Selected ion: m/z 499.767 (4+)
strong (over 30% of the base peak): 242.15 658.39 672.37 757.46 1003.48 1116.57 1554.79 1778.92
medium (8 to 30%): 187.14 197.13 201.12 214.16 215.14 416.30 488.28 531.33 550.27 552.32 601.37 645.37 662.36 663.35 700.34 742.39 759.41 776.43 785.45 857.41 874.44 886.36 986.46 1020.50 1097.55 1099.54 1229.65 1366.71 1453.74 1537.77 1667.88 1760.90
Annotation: 416.30: y3; 531.33: y4; 645.37: y5; 759.41: y6; 874.44: y7; 1003.48: y8; 1116.57: y9; 1229.65: y10; 1366.71: y11; 1453.74: y12; 1554.79: y13; 1667.88: y14; 201.12: b2; 742.39: y6-NH3; 857.41: y7-NH3; 986.46: y8-NH3; 1099.54: y9-NH3; 1537.77: y13-NH3; 1778.92: y15-NH3; 488.28: b9-H2O++; 187.14: int. LT-CO; 197.13: int. LT-H2O; 214.16: int. IQ-CO; 215.14: int. LT; 242.15: int. IQ
Likeliest peptide: SIQLTSHLLEDNNDLRK
P(correct): 0.99
Molecular formula: C84H142N26O30
Monoisotopic mass: 1995.0385 Da
Matched intensity: 60%
Backbone bonds with an ion: 13 of 16
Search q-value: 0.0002
Stretches of unproven order: S1-I2, L15-K17

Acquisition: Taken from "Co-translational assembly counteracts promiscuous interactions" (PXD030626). The sample derives from Saccharomyces cerevisiae. Experimental condition: material: affinity pull-down eluate. enzyme=trypsin. The data come from Orbitrap Fusion Lumos. The software merged each recognised isotope cluster into one peak at charge 1.